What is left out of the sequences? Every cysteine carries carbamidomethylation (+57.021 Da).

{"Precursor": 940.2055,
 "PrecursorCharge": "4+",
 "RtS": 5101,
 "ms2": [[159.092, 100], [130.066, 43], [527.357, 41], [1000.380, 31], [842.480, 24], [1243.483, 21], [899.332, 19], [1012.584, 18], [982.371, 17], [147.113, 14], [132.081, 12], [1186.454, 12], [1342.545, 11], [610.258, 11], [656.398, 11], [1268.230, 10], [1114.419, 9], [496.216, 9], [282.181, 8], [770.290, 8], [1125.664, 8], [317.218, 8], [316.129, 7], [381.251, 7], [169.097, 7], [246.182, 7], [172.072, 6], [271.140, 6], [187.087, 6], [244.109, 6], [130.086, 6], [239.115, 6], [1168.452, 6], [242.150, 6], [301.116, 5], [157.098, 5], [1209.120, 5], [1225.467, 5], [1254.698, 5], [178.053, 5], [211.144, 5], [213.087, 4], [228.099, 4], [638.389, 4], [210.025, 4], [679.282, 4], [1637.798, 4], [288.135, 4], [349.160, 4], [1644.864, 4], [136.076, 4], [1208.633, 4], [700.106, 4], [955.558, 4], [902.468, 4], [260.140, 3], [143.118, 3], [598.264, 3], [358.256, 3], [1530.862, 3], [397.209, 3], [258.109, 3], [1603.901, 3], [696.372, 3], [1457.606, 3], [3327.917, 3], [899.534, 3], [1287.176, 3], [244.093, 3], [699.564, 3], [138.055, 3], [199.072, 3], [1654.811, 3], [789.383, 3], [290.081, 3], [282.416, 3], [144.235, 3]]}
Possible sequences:
1. HTQENCETWGVNGETGTLVDM[+15.9949]KELGIWEPLAVK [0.99]
Elemental formula: C163H253N43O55S2; Precursor error: +4.4 ppm; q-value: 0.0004; Protein: T-complex protein 1 subunit gamma (CCT3, P49368); Residues: 470-502; Protein's organism: Homo sapiens; Measured neutral mass: 3756.793 Da
Assignments: 130.086 y(1)-NH3, 147.113 y(1), 157.098 GV internal, 159.092 imm. W, 172.072 NG internal, 211.144 PL internal, 239.115 b(2), 244.093 EN internal, 244.109 WG internal, 246.182 y(2), 258.109 QE internal, 260.140 TW-CO internal, 271.140 GVN internal, 282.181 PLA internal, 288.135 TW internal, 290.081 CE internal, 301.116 NGE internal, 316.129 WE internal, 317.218 y(3), 349.160 b(3)-H2O, 381.251 PLAV internal, 496.216 b(4), 527.357 y(5), 610.258 b(5), 638.389 y(6)-H2O, 656.398 y(6), 770.290 b(6), 842.480 y(7), 899.332 b(7), 955.558 y(8), 982.371 b(8)-H2O, 1000.380 b(8), 1012.584 y(9), 1125.664 y(10), 1168.452 b(9)-H2O, 1186.454 b(9), 1208.633 y(22)^2+, 1225.467 b(10)-H2O, 1243.483 b(10), 1254.698 y(11), 1342.545 b(11), 1644.864 y(14)

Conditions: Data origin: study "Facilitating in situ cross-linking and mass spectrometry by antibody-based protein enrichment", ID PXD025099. The material is from Homo sapiens. Recorded for this sample: treatment: no cross-linker; extract: anti-CCT antibody immunoprecipitation. Digested with trypsin. Which instrument and fragmentation? Q Exactive HF and HCD.